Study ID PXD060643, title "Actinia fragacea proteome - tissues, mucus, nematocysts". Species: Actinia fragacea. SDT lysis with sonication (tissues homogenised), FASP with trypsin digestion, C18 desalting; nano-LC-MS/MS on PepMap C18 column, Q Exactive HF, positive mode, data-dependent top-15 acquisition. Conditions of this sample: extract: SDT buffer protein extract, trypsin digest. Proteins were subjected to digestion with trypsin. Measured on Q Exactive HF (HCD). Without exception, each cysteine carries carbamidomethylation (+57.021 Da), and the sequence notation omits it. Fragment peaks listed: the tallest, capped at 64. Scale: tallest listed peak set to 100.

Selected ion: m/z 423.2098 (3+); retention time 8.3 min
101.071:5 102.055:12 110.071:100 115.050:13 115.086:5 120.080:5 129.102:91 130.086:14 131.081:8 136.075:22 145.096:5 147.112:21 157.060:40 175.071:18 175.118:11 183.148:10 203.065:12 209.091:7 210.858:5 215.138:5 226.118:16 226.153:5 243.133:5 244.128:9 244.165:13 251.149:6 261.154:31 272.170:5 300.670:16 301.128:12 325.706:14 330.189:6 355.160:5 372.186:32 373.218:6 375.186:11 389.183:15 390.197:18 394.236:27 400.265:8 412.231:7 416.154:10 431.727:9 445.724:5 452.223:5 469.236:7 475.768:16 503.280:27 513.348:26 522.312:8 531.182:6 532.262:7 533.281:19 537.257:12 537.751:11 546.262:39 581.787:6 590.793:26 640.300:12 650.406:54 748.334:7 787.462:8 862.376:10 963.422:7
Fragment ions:
m/z 147.11: y1 +K
m/z 244.17: y2 +P
m/z 400.27: y3 +R
m/z 513.35: y4 +L
m/z 650.41: y5 +H
m/z 325.71: y5++
m/z 787.46: y6 +H
m/z 394.24: y6++
m/z 475.77: y7++ +Y
m/z 533.28: y8++ +D
m/z 590.79: y9++ +D
m/z 203.07: b2 +SD
m/z 129.10: y1-H2O
m/z 130.09: y1-NH3
m/z 226.15: y2-H2O
m/z 581.79: y9-H2O++
m/z 175.07: a2
m/z 416.15: int. DYH
m/z 531.18: int. DDYH
m/z 110.07: immonium H
m/z 136.08: immonium Y
Possible sequences:
1. SDDYHHLRPK [0.99]
Modifications: none
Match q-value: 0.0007
Source protein: Uncharacterized methyltransferase-like C25B8.10 isoform X1 (LOC116290376, A0A6P8H9Y5)
Position in protein: 34-43